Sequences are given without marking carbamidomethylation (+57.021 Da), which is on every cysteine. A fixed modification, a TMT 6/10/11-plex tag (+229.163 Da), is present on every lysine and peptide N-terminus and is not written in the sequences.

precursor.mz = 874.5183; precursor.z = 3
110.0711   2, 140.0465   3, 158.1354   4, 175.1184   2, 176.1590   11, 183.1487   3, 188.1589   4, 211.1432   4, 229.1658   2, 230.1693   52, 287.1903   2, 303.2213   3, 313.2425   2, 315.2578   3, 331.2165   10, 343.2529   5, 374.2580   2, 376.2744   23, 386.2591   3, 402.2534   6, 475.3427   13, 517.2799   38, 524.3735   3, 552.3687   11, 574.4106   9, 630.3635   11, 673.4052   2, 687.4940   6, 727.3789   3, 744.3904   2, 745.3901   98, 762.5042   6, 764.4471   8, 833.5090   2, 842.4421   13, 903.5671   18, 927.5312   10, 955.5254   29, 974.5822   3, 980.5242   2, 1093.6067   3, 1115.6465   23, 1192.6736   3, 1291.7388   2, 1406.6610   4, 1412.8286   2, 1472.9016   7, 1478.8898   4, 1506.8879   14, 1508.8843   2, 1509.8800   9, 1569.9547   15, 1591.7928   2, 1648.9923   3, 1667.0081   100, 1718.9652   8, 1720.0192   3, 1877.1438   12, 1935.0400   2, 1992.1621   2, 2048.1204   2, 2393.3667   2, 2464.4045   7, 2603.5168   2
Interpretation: TADLDPLPPKPDSEIVVK (prob. 99%)
Modified residues: only the fixed ones; Elemental formula: C111[13C]12H204N23[15N]3O35; Mass error: +1.3 ppm; Matched intensity: 85%; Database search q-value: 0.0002; From protein: Saccharopine dehydrogenase NADP binding domain-containing protein (NEMVEDRAFT_v1g179729, A7RMC7); Residues: 344-361
Fragment matches: 183.1487 int. PL-CO, 211.1432 int. PL, 230.1693 whole tag, 303.2213 a1, 331.2165 b1, 374.2580 a2, 376.2744 y1, 402.2534 b2, 475.3427 y2, 517.2799 b3, 552.3687 int. PPK, 574.4106 y3, 630.3635 b4, 687.4940 y4, 727.3789 b5-H2O, 745.3901 b5, 762.5042 int. PLPPK, 764.4471 y17^3, 842.4421 b6, 903.5671 y6, 927.5312 a7, 955.5254 b7, 1115.6465 y8, 1472.9016 y9, 1478.8898 a10, 1506.8879 b10, 1569.9547 y10, 1648.9923 y11-H2O, 1667.0081 y11, 1718.9652 b12, 1877.1438 y13, 1935.0400 b14, 1992.1621 y14, 2048.1204 b15

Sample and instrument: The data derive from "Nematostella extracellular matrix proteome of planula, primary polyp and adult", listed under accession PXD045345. Biological source: Nematostella vectensis. Sample conditions: material: decellularized mesoglea (extracellular matrix). Proteins were digested with trypsin. The mass spectrometer was Q Exactive.